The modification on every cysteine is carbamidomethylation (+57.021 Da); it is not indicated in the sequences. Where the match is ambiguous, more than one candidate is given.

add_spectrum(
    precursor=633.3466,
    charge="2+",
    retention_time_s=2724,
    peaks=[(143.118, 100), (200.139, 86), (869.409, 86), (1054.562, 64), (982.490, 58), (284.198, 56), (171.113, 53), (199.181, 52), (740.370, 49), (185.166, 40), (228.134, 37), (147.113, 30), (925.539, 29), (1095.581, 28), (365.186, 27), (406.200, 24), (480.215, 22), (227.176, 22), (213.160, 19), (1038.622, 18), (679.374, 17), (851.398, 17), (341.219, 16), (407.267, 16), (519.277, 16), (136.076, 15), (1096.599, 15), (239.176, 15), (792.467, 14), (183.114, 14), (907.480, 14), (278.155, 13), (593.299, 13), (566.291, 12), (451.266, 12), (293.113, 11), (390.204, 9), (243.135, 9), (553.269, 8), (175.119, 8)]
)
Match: GILLEFLDSMK (prob. 0.99)
PTMs: none
Chemical formula: C58H96N12O17S
Monoisotopic mass: 1264.6737 Da
Explained intensity: 55%
Cleavages seen: 9 of 10
Order taken from the database: G1-I2
Fragment ions:
143.118  a2
147.113  y1
171.113  b2
199.181  int. IL-CO
227.176  int. IL
243.135  int. LE
278.155  y2
284.198  b3
365.186  y3
390.204  int. LEF
480.215  y4
593.299  y5
740.370  y6
851.398  y7-H2O
869.409  y7
982.490  y8
1095.581  y9
Likely interfering peptide: LVFDILDLYR (2+, m/z 633.86): y1 175.119, b2 213.160, y3 451.266, y4 566.291, y5 679.374, y6 792.467, y8 1054.562

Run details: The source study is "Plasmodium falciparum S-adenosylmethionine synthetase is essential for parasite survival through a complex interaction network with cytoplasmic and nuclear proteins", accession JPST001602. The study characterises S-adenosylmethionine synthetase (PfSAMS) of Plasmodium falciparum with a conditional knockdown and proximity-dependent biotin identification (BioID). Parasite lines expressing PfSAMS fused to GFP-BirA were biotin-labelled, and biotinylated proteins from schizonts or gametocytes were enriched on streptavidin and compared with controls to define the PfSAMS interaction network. Recorded for this sample: organism: Plasmodium falciparum; strain: NF54; extract: streptavidin pull-down of biotinylated proteins; method: nanoLC-MS/MS Orbitrap Exploris 480 DDA positive mode. The sample was digested using trypsin. Peptides were fragmented with HCD.